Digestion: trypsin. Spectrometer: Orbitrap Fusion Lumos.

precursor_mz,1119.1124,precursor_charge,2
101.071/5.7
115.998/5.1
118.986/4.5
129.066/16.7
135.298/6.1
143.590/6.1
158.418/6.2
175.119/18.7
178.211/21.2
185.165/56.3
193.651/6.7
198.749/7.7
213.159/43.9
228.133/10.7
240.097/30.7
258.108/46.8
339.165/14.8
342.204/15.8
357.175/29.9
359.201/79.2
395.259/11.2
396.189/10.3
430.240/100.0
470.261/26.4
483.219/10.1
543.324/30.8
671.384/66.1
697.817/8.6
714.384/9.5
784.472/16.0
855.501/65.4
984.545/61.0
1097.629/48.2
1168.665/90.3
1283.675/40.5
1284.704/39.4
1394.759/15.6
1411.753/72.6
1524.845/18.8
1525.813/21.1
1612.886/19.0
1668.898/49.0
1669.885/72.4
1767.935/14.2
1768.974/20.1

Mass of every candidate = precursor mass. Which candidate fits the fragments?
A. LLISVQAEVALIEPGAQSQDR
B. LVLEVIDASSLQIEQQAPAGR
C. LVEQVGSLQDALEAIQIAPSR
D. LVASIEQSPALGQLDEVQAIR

Best fit: C

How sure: almost certain, 99%
Assigned peaks: 101.071: imm Q | 175.119: y1 | 185.165: a2 | 213.159: b2 | 228.133: QV internal | 240.097: EQ-18 internal | 258.108: EQ internal | 339.165: VEQ-18 internal | 342.204: b3 | 357.175: VEQ internal | 359.201: y3 | 430.240: y4 | 470.261: b4 | 543.324: y5 | 671.384: y6 | 784.472: y7 | 855.501: y8 | 984.545: y9 | 1097.629: y10 | 1168.665: y11 | 1411.753: y13 | 1524.845: y14 | 1668.898: y16 | 1767.935: y17